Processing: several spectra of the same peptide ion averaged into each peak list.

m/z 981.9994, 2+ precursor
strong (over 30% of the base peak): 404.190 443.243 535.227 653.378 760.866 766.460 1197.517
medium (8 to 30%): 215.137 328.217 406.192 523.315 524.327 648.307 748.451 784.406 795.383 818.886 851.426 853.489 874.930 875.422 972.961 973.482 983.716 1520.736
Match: TLLDPLLSEDAFIMPC(+57.02)K, 0.99
Chemical formula: C88H143N19O27S2
Monoisotopic mass: 1961.9842 Da
Share of listed intensity explained: 88%
Bonds covered: 10 of 16
Explained peaks: b2 215.137 | b3 328.217 | y3 404.190 | b4 443.243 | y4 535.227 | y5 648.307 | b6 653.378 | b7-H2O 748.451 | y13 2+ 760.866 | b7 766.460 | y6 795.383 | b8 853.489 | y15 2+ 874.930 | y15 2+ iso1 875.422 | precursor-H2O 2+ 972.961 | precursor-NH3 2+ 973.482 | y10 1197.517 | y13 1520.736

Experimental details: The sample was prepared from Zea mays. Note that fragmentation was by CID.